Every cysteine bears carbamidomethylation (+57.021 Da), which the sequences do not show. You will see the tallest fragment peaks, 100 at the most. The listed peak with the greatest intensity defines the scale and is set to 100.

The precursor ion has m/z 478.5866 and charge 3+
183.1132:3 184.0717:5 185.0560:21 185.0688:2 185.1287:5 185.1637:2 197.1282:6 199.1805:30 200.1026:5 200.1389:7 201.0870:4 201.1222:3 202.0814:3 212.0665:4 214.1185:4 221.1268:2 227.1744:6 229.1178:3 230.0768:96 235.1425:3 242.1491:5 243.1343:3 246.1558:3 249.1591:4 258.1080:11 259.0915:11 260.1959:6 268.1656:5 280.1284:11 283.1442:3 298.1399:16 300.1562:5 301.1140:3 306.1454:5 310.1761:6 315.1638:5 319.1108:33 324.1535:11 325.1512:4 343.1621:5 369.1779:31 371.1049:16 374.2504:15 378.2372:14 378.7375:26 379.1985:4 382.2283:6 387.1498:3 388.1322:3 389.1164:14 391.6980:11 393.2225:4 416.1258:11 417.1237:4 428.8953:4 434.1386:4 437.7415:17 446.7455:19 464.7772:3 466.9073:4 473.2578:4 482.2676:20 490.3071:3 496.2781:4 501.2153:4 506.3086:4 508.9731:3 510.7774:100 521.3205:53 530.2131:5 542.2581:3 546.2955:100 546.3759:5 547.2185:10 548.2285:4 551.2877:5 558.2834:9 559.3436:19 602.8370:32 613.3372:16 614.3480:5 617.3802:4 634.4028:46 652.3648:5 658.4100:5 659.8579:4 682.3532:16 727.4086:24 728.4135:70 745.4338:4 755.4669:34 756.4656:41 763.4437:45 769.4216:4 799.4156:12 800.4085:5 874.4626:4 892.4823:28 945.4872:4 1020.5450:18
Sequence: N(+0.98)NLAGAEELFARK, 90%; alternatively NN(+0.98)LAGAEELFARK, 10%
The peaks do not settle the modification site.
From protein: Clathrin heavy chain 1 (CLTC, Q00610); Stretches of unproven order: A11-K13
What each peak is, taking the likeliest candidate:
185.1287,int(LA)
200.1026,int(AGA)
201.0870,int(AE)
202.0814,a2
212.0665,b2-H2O
230.0768,b2
242.1491,int(LAG)
243.1343,int(EL)
258.1080,int(GAE)
259.0915,int(EE)
315.1638,a3
325.1512,b3-H2O
343.1621,b3
374.2504,y3
382.2283,y6^2
387.1498,int(GAEE)
437.7415,y7-H2O^2
446.7455,y7^2
473.2578,y8-H2O^2
482.2676,y8^2
510.7774,y9^2
521.3205,y4
542.2581,b6
546.2955,y10^2
602.8370,y11^2
617.3802,y5-NH3
634.4028,y5
659.8579,y12^2
745.4338,y6-H2O
763.4437,y6
892.4823,y7
1020.5450,y9

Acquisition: Species: Homo sapiens. Sample conditions: material: cell lysate tryptic digest; method: 1D RP UHPLC-MS/MS, 600 min gradient. Cleaved with trypsin. Fragmentation type: HCD.